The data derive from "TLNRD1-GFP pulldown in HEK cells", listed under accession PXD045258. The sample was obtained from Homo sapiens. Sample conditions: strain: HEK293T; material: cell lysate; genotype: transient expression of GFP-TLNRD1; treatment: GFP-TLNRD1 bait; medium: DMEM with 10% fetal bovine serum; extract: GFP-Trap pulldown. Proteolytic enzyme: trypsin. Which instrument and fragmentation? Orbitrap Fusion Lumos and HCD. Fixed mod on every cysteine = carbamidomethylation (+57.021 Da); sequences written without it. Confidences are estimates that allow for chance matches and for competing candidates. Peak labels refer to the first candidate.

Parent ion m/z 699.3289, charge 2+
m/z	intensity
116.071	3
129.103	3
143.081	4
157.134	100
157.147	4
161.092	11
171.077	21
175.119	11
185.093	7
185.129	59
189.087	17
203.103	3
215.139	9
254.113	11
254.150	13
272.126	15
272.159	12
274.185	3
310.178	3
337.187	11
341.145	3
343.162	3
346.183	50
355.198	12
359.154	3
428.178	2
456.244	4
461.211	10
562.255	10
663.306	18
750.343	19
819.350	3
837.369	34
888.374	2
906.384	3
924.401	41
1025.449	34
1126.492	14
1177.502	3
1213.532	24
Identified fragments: a2 (157.13), internal ST-CO (161.09), internal ST-H2O (171.08), y1 (175.12), internal TT-H2O (185.09), b2 (185.13), internal ST (189.09), internal TT (203.10), b3-H2O (254.15), b3 (272.16), y3 (346.18), b4-H2O (355.20), b5-H2O (456.24), y4 (461.21), y5 (562.26), y6 (663.31), y7 (750.34), y8-H2O (819.35), y8 (837.37), y9-H2O (906.38), y9 (924.40), y10 (1025.45), y11 (1126.49), y12 (1213.53)
Top hit: ALSTTSSSTTN[Deamidated]GNR
Posterior probability: 0.98
PTMs: deamidation on N11 | Error: +0.2 ppm | Cleavages seen: 11 of 13 | Protein's organism: Homo sapiens | Residues whose order the peaks leave open: A1-L2, G12-N13